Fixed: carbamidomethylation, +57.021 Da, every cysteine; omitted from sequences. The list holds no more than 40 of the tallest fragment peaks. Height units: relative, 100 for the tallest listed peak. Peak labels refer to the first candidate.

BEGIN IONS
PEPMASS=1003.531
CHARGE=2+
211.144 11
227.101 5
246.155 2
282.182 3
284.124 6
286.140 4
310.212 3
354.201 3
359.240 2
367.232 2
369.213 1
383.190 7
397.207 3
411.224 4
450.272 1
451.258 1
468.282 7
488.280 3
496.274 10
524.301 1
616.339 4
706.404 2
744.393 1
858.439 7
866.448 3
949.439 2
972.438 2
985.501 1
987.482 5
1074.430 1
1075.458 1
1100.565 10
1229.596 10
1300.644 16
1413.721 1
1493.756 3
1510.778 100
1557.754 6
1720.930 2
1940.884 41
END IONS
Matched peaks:
y2 246.155
y3 359.240
y4 488.280
y6 616.339
y7 744.393
y8 858.439
y9 987.482
y10 1100.565
y11 1229.596
y12 1300.644
y13 1413.721
y14 1510.778
y16 1720.930
b3 286.140
b4 383.190
b5 496.274
b7 706.404
y14-NH3 1493.756
a5 468.282
PI internal 211.144
EP internal 227.101
PLA internal 282.182
GEP internal 284.124
GEPI internal 397.207
PLAE internal 411.224
Top candidate: VGEPIPLAELENQGAELAR
ID confidence: secure
Next best: -
Modified residues: none; Calculated monoisotopic mass: 2005.0480 Da; Bonds covered: 14 of 18

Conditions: Organisms in this study: Synechococcus sp. and Picosynechococcus sp. PCC 7002. Sample conditions: strain: PCC 7002; material: cells; medium: A+ medium, 37 °C, continuous light; treatment: biotin-phenol 2.5 mM 30 min then H2O2 10 mM 1 min (APEX2 labelling); extract: streptavidin enrichment of biotinylated proteins, on-bead trypsin digest. Proteins were digested with trypsin. The experiment used Q Exactive HF-X as its mass spectrometer. Peaks come from MaxQuant's processed lists, in which most multiply charged fragments are given as 1+.